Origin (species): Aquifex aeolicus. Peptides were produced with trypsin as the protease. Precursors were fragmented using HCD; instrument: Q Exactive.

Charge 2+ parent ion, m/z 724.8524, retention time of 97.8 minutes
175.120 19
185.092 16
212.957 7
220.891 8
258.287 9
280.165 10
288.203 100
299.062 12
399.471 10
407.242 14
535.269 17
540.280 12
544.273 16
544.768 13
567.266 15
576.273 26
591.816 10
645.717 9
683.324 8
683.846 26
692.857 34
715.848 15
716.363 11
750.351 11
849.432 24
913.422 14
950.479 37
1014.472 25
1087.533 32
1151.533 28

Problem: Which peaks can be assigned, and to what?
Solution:
| m/z | ion |
|---|---|
| 175.120 | y1 +R |
| 750.351 | y5 |
| 913.422 | y6 +Y |
| 1014.472 | y7 +T |
| 1151.533 | y8 +H |
| 576.273 | y8(2+) |
| 185.092 | b2 +SP |
| 849.432 | y6-CH4SO |
| 950.479 | y7-CH4SO |
| 1087.533 | y8-CH4SO |
| 544.273 | y8-CH4SO(2+) |
| 567.266 | y8-H2O(2+) |
| 280.165 | b3-H2O |
| 692.857 | precursor-CH4SO(2+) |
| 715.848 | precursor-H2O(2+) |

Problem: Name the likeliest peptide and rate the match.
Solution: SPIHTYELWM(ox)R
ID confidence: 0.98

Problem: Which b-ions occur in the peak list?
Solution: b2.

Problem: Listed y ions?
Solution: y1, y5, y6, y7 and y8.